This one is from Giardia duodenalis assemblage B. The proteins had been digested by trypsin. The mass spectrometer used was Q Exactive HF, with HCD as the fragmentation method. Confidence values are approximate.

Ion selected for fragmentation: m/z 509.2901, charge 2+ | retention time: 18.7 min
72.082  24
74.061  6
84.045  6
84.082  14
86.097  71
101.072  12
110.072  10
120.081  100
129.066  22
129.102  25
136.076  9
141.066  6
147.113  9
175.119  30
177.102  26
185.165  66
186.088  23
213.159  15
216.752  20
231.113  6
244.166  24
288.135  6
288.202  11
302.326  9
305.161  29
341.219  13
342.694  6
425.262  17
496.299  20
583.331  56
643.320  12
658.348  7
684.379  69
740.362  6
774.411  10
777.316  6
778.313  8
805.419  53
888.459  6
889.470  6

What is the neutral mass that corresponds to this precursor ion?
Mass (neutral) 1016.566 Da, computed as (m/z − 1.00728) × 2.

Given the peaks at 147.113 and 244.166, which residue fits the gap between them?
The separation is 97.053, consistent with proline (P) at residue mass 97.053.

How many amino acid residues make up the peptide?
Residue count: 8.

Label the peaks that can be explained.
y1 +K 147.11
y2 +P 244.17
y5 +ERE 658.35
y6 +F 805.42
b2 +VI 213.16
b6 774.41
y1-H2O 129.10
a2 185.17
V immonium 72.08
E-H2O immonium 84.05
K-NH3 immonium 84.08
L/I immonium 86.10
F immonium 120.08

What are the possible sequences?
VIFEREPK
Conf.: confident
Likely interfering peptide: AGGFTSAHLR [z=2] - b2 129.07, y1 175.12, b3 186.09, y2 288.20, y3 425.26, y4 496.30, y5 583.33, y6 684.38